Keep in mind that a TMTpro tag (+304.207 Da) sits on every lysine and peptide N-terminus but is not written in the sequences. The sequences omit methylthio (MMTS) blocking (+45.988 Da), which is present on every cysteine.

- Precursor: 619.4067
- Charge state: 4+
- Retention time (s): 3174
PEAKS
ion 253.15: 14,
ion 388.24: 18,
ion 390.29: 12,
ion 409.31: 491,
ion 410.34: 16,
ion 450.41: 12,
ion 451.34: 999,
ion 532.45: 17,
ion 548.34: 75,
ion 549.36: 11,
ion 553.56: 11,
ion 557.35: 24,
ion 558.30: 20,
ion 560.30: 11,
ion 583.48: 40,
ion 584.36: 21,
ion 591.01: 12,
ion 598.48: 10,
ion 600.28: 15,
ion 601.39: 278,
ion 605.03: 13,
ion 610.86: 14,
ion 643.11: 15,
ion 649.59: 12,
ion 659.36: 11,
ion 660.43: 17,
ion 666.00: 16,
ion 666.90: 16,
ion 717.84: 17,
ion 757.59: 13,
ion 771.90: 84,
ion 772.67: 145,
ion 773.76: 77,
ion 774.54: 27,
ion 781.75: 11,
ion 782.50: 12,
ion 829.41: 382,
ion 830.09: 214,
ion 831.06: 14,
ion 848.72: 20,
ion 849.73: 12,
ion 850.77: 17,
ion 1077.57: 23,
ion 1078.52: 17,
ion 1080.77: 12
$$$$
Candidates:
#1 KYKPLDLRPK	0.95
Formula: C91[13C]28H200N20[15N]8O26 | Calculated monoisotopic mass: 2473.5891 Da | Mass error: +3.5 ppm | Share of listed intensity explained: 62% | Bonds covered: 4 of 9 | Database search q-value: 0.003 | From protein: Large ribosomal subunit protein uL29 (RPL35, P42766) | Protein positions: 77-86 | Organism: Homo sapiens | Residues the ladder does not order: K1-L5, L7-R8
Fragment annotation:
451.34	y(1)
548.34	y(2)
409.31	y(4)^2+
771.90	b(5)^2+
829.41	b(6)^2+
549.36	y(2) iso1

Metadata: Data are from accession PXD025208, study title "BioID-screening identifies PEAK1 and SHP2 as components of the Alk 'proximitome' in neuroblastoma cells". Organism: Homo sapiens. Streptavidin pull-down of biotinylated proteins, on-bead LysC/trypsin digestion, TMTpro 16-plex labelling, high-pH reversed-phase fractionation into 5 fractions; nanoLC C18 on Orbitrap Fusion Lumos, SPS-MS3 reporter quantitation. Conditions of this sample: strain: neuroblastoma cell line expressing inducible ALK-BirA*; material: cells; extract: streptavidin pull-down of biotinylated proteins. Protease used: trypsin. Note that the data were acquired on Orbitrap Fusion Lumos with CID fragmentation. The fragment scans are low resolution (about ±0.5 m/z).